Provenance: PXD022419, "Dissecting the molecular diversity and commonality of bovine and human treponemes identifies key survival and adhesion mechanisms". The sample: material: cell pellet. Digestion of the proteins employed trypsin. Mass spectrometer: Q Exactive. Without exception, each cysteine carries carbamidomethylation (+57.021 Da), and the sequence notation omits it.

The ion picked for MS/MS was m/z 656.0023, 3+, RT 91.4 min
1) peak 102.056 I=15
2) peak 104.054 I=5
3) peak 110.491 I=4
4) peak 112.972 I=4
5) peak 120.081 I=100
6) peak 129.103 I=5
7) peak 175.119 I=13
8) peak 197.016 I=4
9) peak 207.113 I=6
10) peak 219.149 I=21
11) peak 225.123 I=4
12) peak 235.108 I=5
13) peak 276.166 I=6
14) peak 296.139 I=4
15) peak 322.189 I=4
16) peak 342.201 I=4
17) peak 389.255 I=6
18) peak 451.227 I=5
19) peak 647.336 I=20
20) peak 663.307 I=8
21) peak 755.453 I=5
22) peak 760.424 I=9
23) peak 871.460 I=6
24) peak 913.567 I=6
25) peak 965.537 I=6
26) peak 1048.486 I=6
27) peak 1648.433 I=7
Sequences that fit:
- FVATLLDMGEEIEELTR 0.90
Chemical formula: C86H140N20O30S | Calculated mass: 1964.9765 Da | Share of listed intensity explained: 71% | Cleavages seen: 5 of 16 | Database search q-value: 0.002 | Protein match: P-type Zn(2+) transporter (HMPREF9195_00295, A0AA87NNL1) | Stretches of unproven order: F1-D7, M8-I12
Peak labels: {"immonium E": 102.06, "immonium M": 104.05, "immonium F": 120.08, "y_1": 175.12, "a_2": 219.15, "y_2": 276.17, "internal-LLD": 342.20, "y_3": 389.26, "y_5": 647.34, "b_7": 760.42, "y_7-H2O": 871.46}